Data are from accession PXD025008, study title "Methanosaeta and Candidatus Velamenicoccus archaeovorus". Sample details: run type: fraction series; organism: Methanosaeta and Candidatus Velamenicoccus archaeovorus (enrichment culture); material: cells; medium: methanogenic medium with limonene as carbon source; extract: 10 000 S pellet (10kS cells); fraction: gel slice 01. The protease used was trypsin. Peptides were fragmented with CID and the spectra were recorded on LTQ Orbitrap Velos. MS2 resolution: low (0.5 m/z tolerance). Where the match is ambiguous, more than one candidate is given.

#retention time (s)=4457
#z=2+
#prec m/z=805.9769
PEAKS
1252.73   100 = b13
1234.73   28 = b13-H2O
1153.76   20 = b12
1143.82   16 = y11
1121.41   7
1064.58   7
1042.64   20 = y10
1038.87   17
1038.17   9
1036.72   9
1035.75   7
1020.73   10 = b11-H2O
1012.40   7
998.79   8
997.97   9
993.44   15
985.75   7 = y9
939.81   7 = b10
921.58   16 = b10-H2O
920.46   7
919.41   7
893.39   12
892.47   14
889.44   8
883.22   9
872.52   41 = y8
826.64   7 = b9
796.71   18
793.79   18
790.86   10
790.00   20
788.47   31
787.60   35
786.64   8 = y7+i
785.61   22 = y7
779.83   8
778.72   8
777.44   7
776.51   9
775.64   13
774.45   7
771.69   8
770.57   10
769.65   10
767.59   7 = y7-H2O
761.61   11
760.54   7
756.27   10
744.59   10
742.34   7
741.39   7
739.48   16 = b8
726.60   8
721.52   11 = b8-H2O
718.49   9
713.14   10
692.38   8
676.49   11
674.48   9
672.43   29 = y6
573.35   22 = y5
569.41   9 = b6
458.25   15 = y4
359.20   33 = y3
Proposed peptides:
#1 GIALLTGLSIVDVPSR (99%)
Formula: C72H127N19O22
Monoisotopic mass: 1609.9403 Da
Explained intensity: 49%
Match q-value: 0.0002